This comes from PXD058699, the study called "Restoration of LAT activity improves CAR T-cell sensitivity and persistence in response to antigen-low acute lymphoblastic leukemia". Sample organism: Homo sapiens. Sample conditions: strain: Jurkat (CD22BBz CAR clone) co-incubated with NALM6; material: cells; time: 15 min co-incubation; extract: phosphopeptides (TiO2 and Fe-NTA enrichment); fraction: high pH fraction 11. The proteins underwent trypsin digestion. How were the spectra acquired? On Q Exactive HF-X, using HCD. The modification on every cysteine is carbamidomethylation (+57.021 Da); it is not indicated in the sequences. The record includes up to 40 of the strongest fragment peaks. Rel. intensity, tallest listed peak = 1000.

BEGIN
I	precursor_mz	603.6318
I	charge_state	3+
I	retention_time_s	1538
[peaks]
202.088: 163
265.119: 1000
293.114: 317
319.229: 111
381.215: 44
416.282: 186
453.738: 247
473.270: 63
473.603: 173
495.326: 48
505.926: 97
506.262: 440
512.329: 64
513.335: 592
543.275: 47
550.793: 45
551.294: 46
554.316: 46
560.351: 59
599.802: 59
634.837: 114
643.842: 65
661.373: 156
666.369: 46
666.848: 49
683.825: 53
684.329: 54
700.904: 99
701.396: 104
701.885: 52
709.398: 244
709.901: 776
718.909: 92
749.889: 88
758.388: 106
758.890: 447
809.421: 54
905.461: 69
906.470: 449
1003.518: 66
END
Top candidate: YEPSDK[+4.0251]DR[+6.0201]QS[+79.9663]PPPAK[+4.0251] [99%]
Molecular formula: C68[13C]6H108[2H]8N21O29P
Theoretical neutral mass: 1807.8689 Da
Precursor mass error: +2.6 ppm
Share of listed intensity explained: 61%
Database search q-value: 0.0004
Protein's organism: Homo sapiens
Neutral mass: 1807.874 Da
Residues whose order the peaks leave open: Y1-E2, P3-S4, D5-K6, D7-S10, P13-K15
Annotated peaks:
a2	265.119
y13-H3PO4++	709.901
y5	513.335
y13++	758.890
y13+++	506.262
b2	293.114
y4	416.282
y12-H3PO4++	661.373
y3	319.229
y13-H2O++	749.889
y10-H3PO4++	560.351
y11++	666.848
y9++	543.275